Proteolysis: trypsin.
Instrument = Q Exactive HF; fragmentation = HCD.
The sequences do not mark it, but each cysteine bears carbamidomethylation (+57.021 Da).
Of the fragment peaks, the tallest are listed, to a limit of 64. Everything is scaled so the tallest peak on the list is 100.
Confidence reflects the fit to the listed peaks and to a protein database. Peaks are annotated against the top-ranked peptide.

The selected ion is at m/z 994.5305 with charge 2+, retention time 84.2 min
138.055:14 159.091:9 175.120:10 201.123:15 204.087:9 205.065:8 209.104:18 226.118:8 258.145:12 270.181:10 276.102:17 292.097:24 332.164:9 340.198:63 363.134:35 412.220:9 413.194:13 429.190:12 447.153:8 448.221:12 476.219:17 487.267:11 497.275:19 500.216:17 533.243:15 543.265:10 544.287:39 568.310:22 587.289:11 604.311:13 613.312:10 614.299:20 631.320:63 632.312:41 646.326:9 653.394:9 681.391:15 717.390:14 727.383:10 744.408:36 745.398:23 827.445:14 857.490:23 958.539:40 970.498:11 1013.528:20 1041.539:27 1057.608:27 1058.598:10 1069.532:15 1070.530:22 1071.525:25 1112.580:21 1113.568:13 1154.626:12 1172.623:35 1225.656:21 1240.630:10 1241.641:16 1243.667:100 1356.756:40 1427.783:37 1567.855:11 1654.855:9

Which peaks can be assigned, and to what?
201.123 int(LS) | 205.065 int(GM(ox)) | 209.104 int(HA) | 258.145 int(GLS) | 270.181 b3 | 276.102 int(GM(ox)A) | 292.097 int(SGM(ox)) | 332.164 int(M(ox)AI) | 340.198 y3 | 363.134 int(SGM(ox)A) | 413.194 int(GFHA) | 429.190 int(SGFH) | 487.267 y4 | 497.275 b6-CH4SO | 543.265 b6-H2O | 544.287 y5 | 568.310 b7-CH4SO | 604.311 a7 | 613.312 y6-H2O | 614.299 b7-H2O | 631.320 y6 | 632.312 b7 | 681.391 b8-CH4SO | 727.383 b8-H2O | 744.408 y7 | 745.398 b8 | 857.490 y8 | 958.539 y9 | 1057.608 y10 | 1113.568 b12-H2O | 1154.626 y11-H2O | 1172.623 y11 | 1225.656 y12-H2O | 1243.667 y12 | 1356.756 y13 | 1427.783 y14 | 1567.855 y16-CH4SO

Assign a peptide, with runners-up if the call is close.
VGLSGM(ox)AIADVTLLSGFHAL
Match probability: 99%
Not ruled out: none found

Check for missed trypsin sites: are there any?
No missed cleavages.

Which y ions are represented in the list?
y3, y4, y5, y6, y7, y8, y9, y10, y11, y12, y13 and y14.

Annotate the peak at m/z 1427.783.
The ion observed at m/z 1427.783 is y14. It represents the last 14 residues (AIADVTLLSGFHAL), charge 1+.